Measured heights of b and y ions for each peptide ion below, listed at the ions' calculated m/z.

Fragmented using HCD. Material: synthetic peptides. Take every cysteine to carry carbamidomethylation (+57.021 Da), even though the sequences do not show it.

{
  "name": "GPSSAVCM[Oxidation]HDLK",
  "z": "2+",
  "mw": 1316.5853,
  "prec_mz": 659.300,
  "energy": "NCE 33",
  "peakList": [[147.113,534,"y1"],[155.081,937,"b2"],[242.114,671,"b3"],[260.197,757,"y2"],[329.146,136,"b4"],[375.224,325,"y3"],[400.183,159,"b5"],[459.712,97,"y7^2+"],[499.251,105,"b6"],[512.283,550,"y4"],[538.747,202,"y9^2+"],[582.263,103,"y10^2+"],[630.789,214,"y11^2+"],[659.318,657,"y5"],[819.349,1000,"y6"],[918.417,946,"y7"],[989.454,646,"y8"],[1058.403,269,"b10"],[1076.486,622,"y9"],[1163.518,786,"y10"],[1171.487,84,"b11"]]
}

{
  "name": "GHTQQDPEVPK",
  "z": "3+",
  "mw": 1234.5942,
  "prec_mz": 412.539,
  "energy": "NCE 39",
  "peakList": [[147.113,206,"y1"],[195.088,602,"b2"],[212.601,52,"b4^2+"],[244.166,1000,"y2"],[285.168,111,"y5^2+"],[296.135,276,"b3"],[343.234,137,"y3"],[424.194,151,"b4"],[472.277,44,"y4"],[552.253,27,"b5"],[569.329,172,"y5"],[667.279,9,"b6"]]
}

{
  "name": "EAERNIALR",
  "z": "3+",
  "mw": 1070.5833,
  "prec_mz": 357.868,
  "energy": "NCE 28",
  "peakList": [[144.605,7,"y2^2+"],[175.119,247,"y1"],[180.124,17,"y3^2+"],[201.087,3,"b2"],[236.666,12,"y4^2+"],[288.203,517,"y2"],[359.240,1000,"y3"],[371.738,108,"y6^2+"],[436.259,216,"y7^2+"],[471.778,163,"y8^2+"],[472.324,25,"y4"],[486.231,10,"b4"],[586.367,39,"y5"],[600.274,43,"b5"],[713.358,6,"b6"]]
}

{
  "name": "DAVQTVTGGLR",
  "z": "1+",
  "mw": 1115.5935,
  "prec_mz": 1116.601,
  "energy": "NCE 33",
  "peakList": [[175.119,283,"y1"],[286.140,54,"b3"],[402.246,39,"y4"],[414.198,49,"b4"],[515.246,183,"b5"],[602.362,43,"y6"],[703.410,56,"y7"],[1001.574,1000,"y10"]]
}

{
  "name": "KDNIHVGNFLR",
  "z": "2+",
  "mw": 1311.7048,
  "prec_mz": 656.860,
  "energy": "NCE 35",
  "peakList": [[175.119,619,"y1"],[244.129,105,"b2"],[288.203,60,"y2"],[358.172,112,"b3"],[421.735,222,"y7^2+"],[435.271,42,"y3"],[471.256,101,"b4"],[478.277,31,"y8^2+"],[535.299,117,"y9^2+"],[549.314,56,"y4"],[592.812,120,"y10^2+"],[606.336,750,"y5"],[608.315,162,"b5"],[705.404,708,"y6"],[707.383,93,"b6"],[842.463,1000,"y7"],[878.448,21,"b8"],[955.547,133,"y8"],[1025.516,29,"b9"],[1069.590,128,"y9"],[1184.617,115,"y10"]]
}

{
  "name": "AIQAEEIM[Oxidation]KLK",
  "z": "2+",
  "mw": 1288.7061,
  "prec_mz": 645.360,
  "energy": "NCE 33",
  "peakList": [[147.113,250,"y1"],[185.128,572,"b2"],[260.197,217,"y2"],[313.187,624,"b3"],[384.224,131,"b4"],[388.292,284,"y3"],[489.270,80,"y8^2+"],[535.327,350,"y4"],[553.300,285,"y9^2+"],[609.842,150,"y10^2+"],[642.309,94,"b6"],[648.411,262,"y5"],[755.393,22,"b7"],[777.454,360,"y6"],[906.496,610,"y7"],[977.534,1000,"y8"],[1105.592,406,"y9"],[1143.608,26,"b10"]]
}

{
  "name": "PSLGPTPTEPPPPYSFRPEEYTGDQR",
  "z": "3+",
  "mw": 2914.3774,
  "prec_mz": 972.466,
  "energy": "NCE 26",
  "peakList": [[175.119,103,"y1"],[185.092,64,"b2"],[298.176,87,"b3"],[303.178,833,"y2"],[355.198,96,"b4"],[553.298,99,"b6"],[880.441,137,"b9"],[921.426,118,"y15^2+"],[969.953,175,"y16^2+"],[1018.479,1000,"y17^2+"],[1083.000,105,"y18^2+"],[1133.524,82,"y19^2+"],[1182.051,674,"y20^2+"],[1232.574,56,"y21^2+"],[1281.101,228,"y22^2+"],[1307.111,175,"b24^2+"],[1309.612,110,"y23^2+"]]
}

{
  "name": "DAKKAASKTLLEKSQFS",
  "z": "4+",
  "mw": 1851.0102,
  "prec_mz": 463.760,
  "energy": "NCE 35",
  "peakList": [[106.050,1000,"y1"],[187.071,100,"b2"],[222.134,8,"b4^2+"],[253.118,238,"y2"],[257.653,44,"b5^2+"],[293.171,41,"b6^2+"],[315.166,43,"b3"],[336.687,4,"b7^2+"],[338.870,57,"b10^3+"],[376.564,62,"b11^3+"],[381.177,8,"y3"],[400.735,281,"b8^2+"],[419.578,32,"b12^3+"],[423.235,12,"y11^3+"],[443.261,75,"b4"],[451.259,185,"b9^2+"],[462.277,21,"b13^3+"],[468.209,7,"y4"],[491.287,62,"b14^3+"],[507.801,212,"b10^2+"],[513.291,41,"y14^3+"],[514.298,57,"b5"],[533.974,47,"b15^3+"],[555.989,12,"y15^3+"],[564.343,95,"b11^2+"],[582.996,12,"b16^3+"],[596.304,48,"y5"],[628.864,106,"b12^2+"],[669.867,8,"y12^2+"],[672.367,36,"b7"],[692.912,35,"b13^2+"],[705.385,30,"y13^2+"],[725.346,60,"y6"],[736.428,22,"b14^2+"],[800.457,64,"b15^2+"],[800.462,64,"b8"],[838.430,19,"y7"],[901.510,7,"b9"]]
}

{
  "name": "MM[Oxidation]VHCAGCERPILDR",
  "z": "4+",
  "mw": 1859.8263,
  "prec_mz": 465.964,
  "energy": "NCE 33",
  "peakList": [[175.119,418,"y1"],[258.109,15,"b4^2+"],[279.083,62,"b2"],[290.146,21,"y2"],[307.187,26,"y5^2+"],[338.124,35,"b5^2+"],[378.152,32,"b3"],[385.238,89,"y6^2+"],[403.230,64,"y3"],[449.548,29,"y11^3+"],[449.759,82,"y7^2+"],[495.235,697,"y12^3+"],[515.211,33,"b4"],[516.314,15,"y4"],[528.257,129,"y13^3+"],[529.774,130,"y8^2+"],[558.285,707,"y9^2+"],[577.269,297,"y14^3+"],[593.803,591,"y10^2+"],[613.367,170,"y5"],[673.819,1000,"y11^2+"],[729.809,10,"b12^2+"],[742.348,352,"y12^2+"],[791.883,24,"y13^2+"]]
}